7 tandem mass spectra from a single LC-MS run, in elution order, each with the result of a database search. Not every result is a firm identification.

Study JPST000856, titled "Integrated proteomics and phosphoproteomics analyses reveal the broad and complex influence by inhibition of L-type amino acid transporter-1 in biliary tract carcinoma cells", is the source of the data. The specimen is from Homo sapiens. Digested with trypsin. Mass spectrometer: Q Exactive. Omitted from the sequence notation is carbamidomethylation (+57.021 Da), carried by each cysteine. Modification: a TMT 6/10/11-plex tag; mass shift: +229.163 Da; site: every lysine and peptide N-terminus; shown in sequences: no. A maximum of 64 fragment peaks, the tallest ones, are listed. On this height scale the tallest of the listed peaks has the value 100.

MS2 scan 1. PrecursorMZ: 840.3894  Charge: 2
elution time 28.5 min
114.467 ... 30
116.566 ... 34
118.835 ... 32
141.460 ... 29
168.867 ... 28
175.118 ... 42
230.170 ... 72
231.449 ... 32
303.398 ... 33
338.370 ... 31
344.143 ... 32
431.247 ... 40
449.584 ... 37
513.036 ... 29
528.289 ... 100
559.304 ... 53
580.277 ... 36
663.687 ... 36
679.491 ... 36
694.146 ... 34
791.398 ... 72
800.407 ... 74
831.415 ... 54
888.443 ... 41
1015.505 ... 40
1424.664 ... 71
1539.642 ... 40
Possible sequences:
* GGSQGSQGPS[Phospho]PQGAR [high]
Peak labels: y1 at 175.118 | cleaved tag at 230.170 | b3 at 431.247 | y5 at 528.289 | b4 at 559.304 | parent-98^2 at 791.398 | b7 at 831.415 | b8 at 888.443

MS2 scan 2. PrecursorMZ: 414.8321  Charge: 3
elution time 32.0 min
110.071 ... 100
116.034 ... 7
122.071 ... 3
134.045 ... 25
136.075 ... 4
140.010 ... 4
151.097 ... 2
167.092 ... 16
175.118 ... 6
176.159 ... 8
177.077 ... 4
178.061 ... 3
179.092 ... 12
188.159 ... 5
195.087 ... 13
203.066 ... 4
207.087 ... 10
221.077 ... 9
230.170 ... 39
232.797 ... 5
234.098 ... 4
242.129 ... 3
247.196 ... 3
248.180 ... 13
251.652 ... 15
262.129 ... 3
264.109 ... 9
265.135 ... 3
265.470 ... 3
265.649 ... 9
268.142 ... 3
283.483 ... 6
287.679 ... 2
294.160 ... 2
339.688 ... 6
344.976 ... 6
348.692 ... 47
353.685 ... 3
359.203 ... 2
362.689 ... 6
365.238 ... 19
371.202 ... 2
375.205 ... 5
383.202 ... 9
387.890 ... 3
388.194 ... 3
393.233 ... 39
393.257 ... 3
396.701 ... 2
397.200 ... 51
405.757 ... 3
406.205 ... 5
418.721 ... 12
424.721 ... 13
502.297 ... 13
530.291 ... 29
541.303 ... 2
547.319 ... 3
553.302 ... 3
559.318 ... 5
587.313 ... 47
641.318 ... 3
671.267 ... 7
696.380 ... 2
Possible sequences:
* YHGHS[Phospho]MSD [high]
* YHGHSMS[Phospho]D [very low]
The peaks do not settle the modification site.
Peak labels, assuming the first: imm H at 110.071 | y1-18 at 116.034 | y1 at 134.045 | imm Y at 136.075 | int. HG-28 at 167.092 | int. HG at 195.087 | y2-18 at 203.066 | y2 at 221.077 | cleaved tag at 230.170 | b2^2 at 265.649 | b3^2 at 294.160 | b4-18^2 at 353.685 | b4^2 at 362.689 | a1 at 365.238 | b1 at 393.233 | b5-98^2 at 397.200 | a2 at 502.297 | b2 at 530.291 | a3 at 559.318 | b3 at 587.313

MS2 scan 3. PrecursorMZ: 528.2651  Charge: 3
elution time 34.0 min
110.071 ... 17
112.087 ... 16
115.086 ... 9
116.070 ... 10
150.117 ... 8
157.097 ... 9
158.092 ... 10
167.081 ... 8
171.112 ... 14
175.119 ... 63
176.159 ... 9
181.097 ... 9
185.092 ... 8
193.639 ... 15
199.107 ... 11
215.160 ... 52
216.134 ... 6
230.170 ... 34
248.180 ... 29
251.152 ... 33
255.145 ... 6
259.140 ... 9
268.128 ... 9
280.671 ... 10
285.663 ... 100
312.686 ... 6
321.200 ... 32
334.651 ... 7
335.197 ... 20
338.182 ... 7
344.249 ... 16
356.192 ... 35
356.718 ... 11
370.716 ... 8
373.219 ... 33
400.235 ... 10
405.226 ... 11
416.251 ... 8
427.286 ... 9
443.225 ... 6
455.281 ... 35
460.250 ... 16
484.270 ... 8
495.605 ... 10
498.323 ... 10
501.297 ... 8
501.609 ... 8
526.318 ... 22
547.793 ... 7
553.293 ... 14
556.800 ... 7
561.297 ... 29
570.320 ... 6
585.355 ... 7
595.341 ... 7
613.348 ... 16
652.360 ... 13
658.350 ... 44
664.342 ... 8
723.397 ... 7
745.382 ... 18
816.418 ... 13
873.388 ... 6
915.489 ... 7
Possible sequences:
* RN[Deamidated]S[Phospho]VASPTSPTR [high]
Peak labels: imm R-17 at 112.087 | int. SP-28 at 157.097 | y1-17 at 158.092 | int. SP-18 at 167.081 | int. VA at 171.112 | y1 at 175.119 | int. PT-18 at 181.097 | int. SP at 185.092 | b1^2 at 193.639 | int. PT at 199.107 | cleaved tag at 230.170 | b2^2 at 251.152 | y2-17 at 259.140 | b3-98^2 at 285.663 | b3^2 at 334.651 | b4-98^2 at 335.197 | y3-17 at 356.192 | b5-98^2 at 370.716 | y3 at 373.219 | y4-17 at 443.225 | y4 at 460.250 | b2-17 at 484.270 | parent-98^3 at 495.605 | b2 at 501.297 | b9-98^2 at 556.800 | y5 at 561.297 | b3-98 at 570.320 | y6 at 658.350 | y7 at 745.382 | y8 at 816.418 | y9 at 915.489

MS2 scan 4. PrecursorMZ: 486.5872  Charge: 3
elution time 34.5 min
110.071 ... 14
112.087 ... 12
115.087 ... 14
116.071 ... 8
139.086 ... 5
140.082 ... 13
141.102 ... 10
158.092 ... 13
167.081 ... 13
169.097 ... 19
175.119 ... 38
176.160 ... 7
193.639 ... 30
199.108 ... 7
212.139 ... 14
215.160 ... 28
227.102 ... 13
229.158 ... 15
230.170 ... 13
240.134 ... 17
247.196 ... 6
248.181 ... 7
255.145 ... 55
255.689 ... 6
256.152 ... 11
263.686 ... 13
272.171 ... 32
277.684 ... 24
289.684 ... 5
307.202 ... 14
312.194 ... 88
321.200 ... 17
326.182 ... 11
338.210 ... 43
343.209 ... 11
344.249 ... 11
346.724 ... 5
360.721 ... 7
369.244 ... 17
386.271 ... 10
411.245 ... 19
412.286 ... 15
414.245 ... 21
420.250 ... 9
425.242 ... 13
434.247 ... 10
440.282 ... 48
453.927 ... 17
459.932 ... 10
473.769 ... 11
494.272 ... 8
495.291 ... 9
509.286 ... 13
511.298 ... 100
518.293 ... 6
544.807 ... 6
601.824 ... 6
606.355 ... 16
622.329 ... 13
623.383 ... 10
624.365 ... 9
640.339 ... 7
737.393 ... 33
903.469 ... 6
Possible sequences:
* RAPS[Phospho]PEPAAPR [very high]
Peak labels: imm R-17 at 112.087 | int. AP-28 at 141.102 | y1-17 at 158.092 | int. AP at 169.097 | y1 at 175.119 | b1^2 at 193.639 | int. PE-28 at 199.108 | int. PE at 227.102 | b2^2 at 229.158 | cleaved tag at 230.170 | int. PAA at 240.134 | y2-17 at 255.145 | y5^2 at 256.152 | y2 at 272.171 | b3^2 at 277.684 | b4-98^2 at 312.194 | y3-17 at 326.182 | y3 at 343.209 | b5-98^2 at 360.721 | b1 at 386.271 | y4 at 414.245 | b6-98^2 at 425.242 | b2-17 at 440.282 | parent-98^3 at 453.927 | b7-98^2 at 473.769 | y5-17 at 494.272 | b8-98^2 at 509.286 | y5 at 511.298 | b9-98^2 at 544.807 | y6-18 at 622.329 | b4-98 at 623.383 | y6 at 640.339 | y7 at 737.393 | y9-98 at 903.469

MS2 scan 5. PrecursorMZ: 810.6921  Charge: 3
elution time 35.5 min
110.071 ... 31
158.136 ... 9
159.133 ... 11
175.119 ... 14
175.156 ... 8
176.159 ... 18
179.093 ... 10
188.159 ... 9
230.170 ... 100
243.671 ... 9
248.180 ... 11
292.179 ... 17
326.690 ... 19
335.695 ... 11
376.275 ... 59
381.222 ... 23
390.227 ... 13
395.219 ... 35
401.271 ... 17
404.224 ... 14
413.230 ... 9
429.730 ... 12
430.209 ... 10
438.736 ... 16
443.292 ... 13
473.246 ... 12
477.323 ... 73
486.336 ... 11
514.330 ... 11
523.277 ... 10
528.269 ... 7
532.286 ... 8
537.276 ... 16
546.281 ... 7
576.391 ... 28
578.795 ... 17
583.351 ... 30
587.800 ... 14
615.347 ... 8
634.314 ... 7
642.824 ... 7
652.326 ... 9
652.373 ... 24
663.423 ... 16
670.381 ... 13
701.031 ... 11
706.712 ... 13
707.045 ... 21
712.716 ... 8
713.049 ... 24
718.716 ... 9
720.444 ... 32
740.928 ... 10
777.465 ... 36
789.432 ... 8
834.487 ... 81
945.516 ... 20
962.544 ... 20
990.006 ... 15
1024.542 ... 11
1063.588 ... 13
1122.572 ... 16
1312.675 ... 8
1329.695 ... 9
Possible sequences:
* GRAS[Phospho]SHS[Phospho]S[Phospho]QTQGGGSVTK [moderate]
* GRAS[Phospho]SHS[Phospho]SQT[Phospho]QGGGSVTK [very low]
The peaks do not settle the modification site.
Peak labels, assuming the first: imm H at 110.071 | cleaved tag at 230.170 | b4-98^2 at 292.179 | b5-98^2 at 335.695 | y1 at 376.275 | b6-98^2 at 404.224 | b2 at 443.292 | y2 at 477.323 | a3 at 486.336 | b3 at 514.330 | y3 at 576.391 | b4-98 at 583.351 | y4 at 663.423 | b5-98 at 670.381 | y5 at 720.444 | y6 at 777.465 | y7 at 834.487 | y8-17 at 945.516 | y8 at 962.544 | y9 at 1063.588

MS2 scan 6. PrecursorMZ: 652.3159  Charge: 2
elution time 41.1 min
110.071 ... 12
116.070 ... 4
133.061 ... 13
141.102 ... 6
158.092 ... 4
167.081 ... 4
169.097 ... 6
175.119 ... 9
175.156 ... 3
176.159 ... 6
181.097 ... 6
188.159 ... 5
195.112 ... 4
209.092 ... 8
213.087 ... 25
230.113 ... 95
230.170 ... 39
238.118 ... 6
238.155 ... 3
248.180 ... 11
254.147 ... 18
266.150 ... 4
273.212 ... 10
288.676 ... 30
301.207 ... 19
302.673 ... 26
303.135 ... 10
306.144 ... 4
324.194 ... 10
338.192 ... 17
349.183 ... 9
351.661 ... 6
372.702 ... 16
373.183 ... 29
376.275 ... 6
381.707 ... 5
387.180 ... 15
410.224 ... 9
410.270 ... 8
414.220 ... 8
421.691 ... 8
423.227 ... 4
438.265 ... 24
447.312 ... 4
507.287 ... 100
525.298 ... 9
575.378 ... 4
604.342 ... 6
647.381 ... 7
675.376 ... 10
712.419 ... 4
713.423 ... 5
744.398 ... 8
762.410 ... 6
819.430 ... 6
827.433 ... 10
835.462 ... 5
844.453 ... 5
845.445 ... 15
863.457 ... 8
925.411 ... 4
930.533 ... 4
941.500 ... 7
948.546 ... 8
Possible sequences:
* AHS[Phospho]PASTLPN [very high]
Peak labels: imm H at 110.071 | y1 at 133.061 | int. PA-28 at 141.102 | int. PA at 169.097 | y2-17 at 213.087 | y2 at 230.113 | cleaved tag at 230.170 | a1 at 273.212 | b1 at 301.207 | b5-98^2 at 338.192 | b6-98^2 at 381.707 | b5^2 at 387.180 | a2 at 410.270 | b6-18^2 at 421.691 | b2 at 438.265 | b3-98 at 507.287 | b4-98 at 604.342 | b5-98 at 675.376 | b6-98 at 762.410 | b7-98 at 863.457

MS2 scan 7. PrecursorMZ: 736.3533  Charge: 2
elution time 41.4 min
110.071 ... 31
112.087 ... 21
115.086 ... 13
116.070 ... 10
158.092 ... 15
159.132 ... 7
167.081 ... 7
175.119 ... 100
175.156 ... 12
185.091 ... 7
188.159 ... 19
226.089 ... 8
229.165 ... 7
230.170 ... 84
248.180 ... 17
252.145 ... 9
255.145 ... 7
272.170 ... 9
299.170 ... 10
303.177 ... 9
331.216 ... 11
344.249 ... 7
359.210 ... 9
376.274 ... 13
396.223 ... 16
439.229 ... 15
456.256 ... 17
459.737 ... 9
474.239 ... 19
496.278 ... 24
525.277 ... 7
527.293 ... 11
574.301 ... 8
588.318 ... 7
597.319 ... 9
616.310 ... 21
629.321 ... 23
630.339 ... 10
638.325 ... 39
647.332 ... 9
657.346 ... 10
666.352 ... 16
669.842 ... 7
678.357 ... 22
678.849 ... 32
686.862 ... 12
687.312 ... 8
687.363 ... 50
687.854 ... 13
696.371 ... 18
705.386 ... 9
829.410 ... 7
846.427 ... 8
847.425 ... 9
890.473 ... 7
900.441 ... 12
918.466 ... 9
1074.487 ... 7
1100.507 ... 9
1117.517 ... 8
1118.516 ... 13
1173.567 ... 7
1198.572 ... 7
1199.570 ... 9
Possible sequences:
* EDRFS[Phospho]APPSR picked at isotope +1 [very high]
Peak labels: imm R-17 at 112.087 | y1-17 at 158.092 | y1 at 175.119 | cleaved tag at 230.170 | y5-18^2 at 255.145 | a1 at 331.216 | b1 at 359.210 | y4-17 at 439.229 | y4 at 456.256 | b2 at 474.239 | y5 at 527.293 | b3 at 630.339 | parent-98^2 at 686.862 | parent-98^2 13C at 687.363 | b5-98 at 846.427 | b5-98 13C at 847.425